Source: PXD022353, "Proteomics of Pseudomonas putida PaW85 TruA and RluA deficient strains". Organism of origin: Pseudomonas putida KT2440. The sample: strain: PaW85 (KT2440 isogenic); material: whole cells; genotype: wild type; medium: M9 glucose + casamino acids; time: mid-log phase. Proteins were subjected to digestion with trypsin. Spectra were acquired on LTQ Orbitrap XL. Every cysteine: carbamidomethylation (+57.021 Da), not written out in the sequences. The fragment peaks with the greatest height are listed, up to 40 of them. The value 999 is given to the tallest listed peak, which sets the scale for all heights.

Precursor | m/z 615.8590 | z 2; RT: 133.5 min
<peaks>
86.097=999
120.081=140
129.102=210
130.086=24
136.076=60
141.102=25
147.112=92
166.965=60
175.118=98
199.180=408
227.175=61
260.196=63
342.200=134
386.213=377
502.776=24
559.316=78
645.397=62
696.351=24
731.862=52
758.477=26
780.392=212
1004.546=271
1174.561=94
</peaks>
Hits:
1. LLDMLAKGELK: 99%
Mods: none
Formula: C55H99N13O16S
Theoretical neutral mass: 1229.7053 Da
Explained intensity: 68%
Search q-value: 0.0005
From protein: Adenosylhomocysteinase (ahcY, A5WA09)
Residues: 172-182
Taxon: Pseudomonas putida
Peak labels: Imm-L/I at 86.097 | a2 at 199.180 | y9 at 1004.546 | y1-18 at 129.102 | b3 at 342.200 | y1 at 147.112 | y10^2 at 559.316 | y2 at 260.196 | y6 at 645.397 | b2 at 227.175 | y7 at 758.477 | y9^2 at 502.776 | y1-17 at 130.086